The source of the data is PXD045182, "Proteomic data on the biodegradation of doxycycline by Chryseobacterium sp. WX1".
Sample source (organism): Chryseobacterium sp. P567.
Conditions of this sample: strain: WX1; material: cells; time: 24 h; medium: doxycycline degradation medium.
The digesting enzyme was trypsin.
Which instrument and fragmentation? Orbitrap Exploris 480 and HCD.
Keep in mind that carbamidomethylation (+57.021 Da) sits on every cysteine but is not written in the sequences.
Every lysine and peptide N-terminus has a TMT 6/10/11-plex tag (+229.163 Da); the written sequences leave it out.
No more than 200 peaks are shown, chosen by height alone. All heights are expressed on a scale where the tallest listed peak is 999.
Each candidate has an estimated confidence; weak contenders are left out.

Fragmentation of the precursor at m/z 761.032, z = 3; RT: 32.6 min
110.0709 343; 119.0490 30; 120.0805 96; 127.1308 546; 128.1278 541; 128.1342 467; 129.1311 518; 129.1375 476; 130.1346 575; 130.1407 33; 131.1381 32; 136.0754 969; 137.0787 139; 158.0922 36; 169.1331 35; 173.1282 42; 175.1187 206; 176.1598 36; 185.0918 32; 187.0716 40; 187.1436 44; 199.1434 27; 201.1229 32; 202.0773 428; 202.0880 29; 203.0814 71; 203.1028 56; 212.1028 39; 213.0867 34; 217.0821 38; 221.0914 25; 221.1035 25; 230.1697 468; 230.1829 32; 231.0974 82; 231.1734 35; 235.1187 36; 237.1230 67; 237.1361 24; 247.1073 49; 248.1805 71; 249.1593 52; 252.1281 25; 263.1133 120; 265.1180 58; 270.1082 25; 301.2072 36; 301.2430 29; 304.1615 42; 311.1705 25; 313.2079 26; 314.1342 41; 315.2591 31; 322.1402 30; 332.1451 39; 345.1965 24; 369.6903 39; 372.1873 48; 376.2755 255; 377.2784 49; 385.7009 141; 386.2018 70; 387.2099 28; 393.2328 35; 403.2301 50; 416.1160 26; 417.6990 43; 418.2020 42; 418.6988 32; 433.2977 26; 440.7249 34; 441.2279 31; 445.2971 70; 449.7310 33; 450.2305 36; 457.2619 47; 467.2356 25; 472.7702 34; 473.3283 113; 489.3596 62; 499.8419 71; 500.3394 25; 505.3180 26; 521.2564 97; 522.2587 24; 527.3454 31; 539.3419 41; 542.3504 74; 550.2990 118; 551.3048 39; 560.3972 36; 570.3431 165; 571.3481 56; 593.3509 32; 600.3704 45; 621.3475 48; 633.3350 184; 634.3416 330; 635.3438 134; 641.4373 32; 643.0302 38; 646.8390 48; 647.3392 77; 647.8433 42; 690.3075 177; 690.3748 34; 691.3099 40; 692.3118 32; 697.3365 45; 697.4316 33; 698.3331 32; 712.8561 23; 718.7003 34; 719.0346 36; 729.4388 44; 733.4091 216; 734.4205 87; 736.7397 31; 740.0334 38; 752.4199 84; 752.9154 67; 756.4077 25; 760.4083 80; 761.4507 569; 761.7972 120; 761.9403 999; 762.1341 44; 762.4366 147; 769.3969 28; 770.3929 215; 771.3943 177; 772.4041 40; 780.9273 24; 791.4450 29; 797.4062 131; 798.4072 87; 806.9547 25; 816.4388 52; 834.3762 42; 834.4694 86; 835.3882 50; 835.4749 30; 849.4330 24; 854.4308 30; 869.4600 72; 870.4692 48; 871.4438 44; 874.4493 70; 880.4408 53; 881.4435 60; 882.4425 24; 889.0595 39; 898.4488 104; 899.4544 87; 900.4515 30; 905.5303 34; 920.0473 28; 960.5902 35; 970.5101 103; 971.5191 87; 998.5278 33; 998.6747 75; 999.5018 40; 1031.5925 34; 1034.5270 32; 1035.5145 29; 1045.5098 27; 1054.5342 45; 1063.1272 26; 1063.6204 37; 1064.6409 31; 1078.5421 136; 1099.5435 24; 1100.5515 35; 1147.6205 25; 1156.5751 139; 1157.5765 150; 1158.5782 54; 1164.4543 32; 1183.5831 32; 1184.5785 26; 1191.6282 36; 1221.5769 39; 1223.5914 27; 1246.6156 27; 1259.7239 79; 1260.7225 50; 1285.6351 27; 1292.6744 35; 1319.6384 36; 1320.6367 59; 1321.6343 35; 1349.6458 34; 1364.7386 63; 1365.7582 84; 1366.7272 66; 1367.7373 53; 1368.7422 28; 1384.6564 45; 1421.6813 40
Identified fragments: [(175.12, "y1"), (304.16, "y2"), (403.23, "y3"), (550.30, "y4"), (697.34, "y5"), (417.70, "y6 2+"), (467.24, "y7 2+"), (521.26, "b3"), (634.34, "b4"), (797.41, "b5"), (898.45, "b6"), (158.09, "y1-NH3"), (633.34, "y5-CH4SO"), (770.39, "y6-CH4SO"), (385.70, "y6-CH4SO 2+"), (869.46, "y7-CH4SO"), (970.51, "y8-CH4SO"), (1156.58, "y10-CH4SO"), (1319.64, "y11-CH4SO"), (457.26, "b3-CH4SO"), (570.34, "b4-CH4SO"), (733.41, "b5-CH4SO"), (880.44, "b6-H2O"), (1054.53, "b8-CH4SO"), (1183.58, "b9-CH4SO"), (322.14, "int TYG"), (110.07, "immonium H"), (120.08, "immonium F"), (136.08, "immonium Y"), (230.17, "intact tag"), (127.13, "reporter ion"), (128.13, "reporter ion"), (128.13, "reporter ion"), (129.13, "reporter ion"), (129.14, "reporter ion"), (130.13, "reporter ion"), (130.14, "reporter ion"), (131.14, "reporter ion"), (137.08, "immonium Y 13C"), (231.17, "intact tag 13C"), (386.20, "y6-CH4SO 2+ 13C"), (418.20, "y6 2+ 13C"), (522.26, "b3 13C"), (551.30, "y4 13C"), (571.35, "b4-CH4SO 13C"), (635.34, "b4 13C"), (771.39, "y6-CH4SO 13C"), (772.40, "y6-CH4SO 13C2"), (798.41, "b5 13C"), (870.47, "y7-CH4SO 13C"), (899.45, "b6 13C"), (900.45, "b6 13C2"), (971.52, "y8-CH4SO 13C"), (1157.58, "y10-CH4SO 13C"), (1158.58, "y10-CH4SO 13C2"), (1184.58, "b9-CH4SO 13C")]
Interpretation: M(ox)SGIYTYGETVHM(ox)FVER
Reliability: 99%
Also possible: -
Mods: oxidation on M1 and oxidation on M13 | Molecular formula: C98[13C]4H154N23[15N]O31S2 | Share of listed intensity explained: 52% | Backbone bonds with an ion: 11 of 16 | Residues the ladder does not order: M1-G3, Y7-T10